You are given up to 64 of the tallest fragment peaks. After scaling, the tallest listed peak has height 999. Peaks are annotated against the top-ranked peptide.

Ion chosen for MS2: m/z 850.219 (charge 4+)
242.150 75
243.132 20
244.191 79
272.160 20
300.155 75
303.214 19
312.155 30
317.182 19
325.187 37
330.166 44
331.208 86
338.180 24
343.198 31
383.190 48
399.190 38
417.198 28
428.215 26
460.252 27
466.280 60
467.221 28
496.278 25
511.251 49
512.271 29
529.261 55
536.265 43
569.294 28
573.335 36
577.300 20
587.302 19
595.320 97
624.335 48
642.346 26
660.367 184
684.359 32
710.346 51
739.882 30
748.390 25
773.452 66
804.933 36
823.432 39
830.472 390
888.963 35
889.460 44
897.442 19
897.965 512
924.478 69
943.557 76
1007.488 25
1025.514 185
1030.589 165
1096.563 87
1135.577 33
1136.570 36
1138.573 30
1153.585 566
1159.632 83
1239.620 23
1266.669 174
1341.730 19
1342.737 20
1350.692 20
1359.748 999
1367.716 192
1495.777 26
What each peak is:
| m/z | ion |
|---|---|
| 331.208 | y3 +GVR |
| 460.252 | y4 +E |
| 573.335 | y5 +L |
| 660.367 | y6 +S |
| 773.452 | y7 +I |
| 830.472 | y8 +G |
| 943.557 | y9 +L |
| 1030.589 | y10 +S |
| 1159.632 | y11 +E |
| 1359.748 | y13 +SL |
| 272.160 | b3 +IGT |
| 1341.730 | y13-H2O |
| 383.190 | b4-H2O |
| 242.150 | int(VAA) |
| 243.132 | int(LE) |
| 300.155 | int(LEG) |
| 312.155 | int(SLE-H2O) |
| 330.166 | int(SLE) |
| 417.198 | int(SLES) |
| 1342.737 | y13-H2O isotope |
Best candidate: IGTEHILLGLIHEGEGVAAKSLESLGISLEGVR
Posterior probability: 0.90
Theoretical neutral mass: 3396.8617 Da; Explained intensity: 45%; Cleavages seen: 11 of 32; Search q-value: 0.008; Measured neutral mass: 3396.847 Da; Termini: one end was not made by the enzyme; Stretches of unproven order: I1-T3, E4-K20, S21-L22, G31-R33

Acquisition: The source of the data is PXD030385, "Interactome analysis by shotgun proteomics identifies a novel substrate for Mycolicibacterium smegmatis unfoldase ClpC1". Organism of origin: Mycolicibacterium smegmatis MC2 155. Recorded for this sample: strain: MC2155; treatment: anti-FLAG co-immunoprecipitation. Enzyme: trypsin. Tandem mass spectra were obtained on Q Exactive.